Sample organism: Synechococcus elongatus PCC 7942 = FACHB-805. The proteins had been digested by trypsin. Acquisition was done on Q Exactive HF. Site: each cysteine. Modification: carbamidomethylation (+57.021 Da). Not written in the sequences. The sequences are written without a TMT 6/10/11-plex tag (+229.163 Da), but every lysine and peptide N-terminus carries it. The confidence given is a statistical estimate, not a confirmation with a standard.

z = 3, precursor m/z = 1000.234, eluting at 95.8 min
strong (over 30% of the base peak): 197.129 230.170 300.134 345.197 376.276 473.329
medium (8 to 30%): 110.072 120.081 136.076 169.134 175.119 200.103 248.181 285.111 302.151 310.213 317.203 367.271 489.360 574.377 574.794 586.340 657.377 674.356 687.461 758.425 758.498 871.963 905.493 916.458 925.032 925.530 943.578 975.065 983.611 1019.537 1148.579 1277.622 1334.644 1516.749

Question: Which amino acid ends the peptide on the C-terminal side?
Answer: Lysine, K.

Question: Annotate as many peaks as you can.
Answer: 376.276 -> y_1, 473.329 -> y_2, 574.377 -> y_3, 687.461 -> y_4, 758.498 -> y_5, 943.578 -> y_8, 586.340 -> b_3, 657.377 -> b_4, 758.425 -> b_5, 905.493 -> b_6, 1019.537 -> b_7, 1148.579 -> b_8, 1277.622 -> b_9, 1334.644 -> b_10, 1516.749 -> b_12-H2O, 169.134 -> internal-VP-CO, 197.129 -> internal-VP, 200.103 -> internal-GAA, 310.213 -> internal-PVI, 120.081 -> immonium F, 230.170 -> whole tag

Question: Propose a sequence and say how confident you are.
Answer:
1. ENLATFNEEGISVPVILGGAALTPK (prob. 99%)

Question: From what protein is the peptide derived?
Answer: Methionine synthase (Synpcc7942_1372, Q31NG7), residues 809 to 833; the same sequence is also encoded elsewhere (other genes: 1).

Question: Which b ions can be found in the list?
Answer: b3, b4, b5, b6, b7, b8, b9 and b10.

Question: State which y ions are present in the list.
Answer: y1, y2, y3, y4, y5 and y8.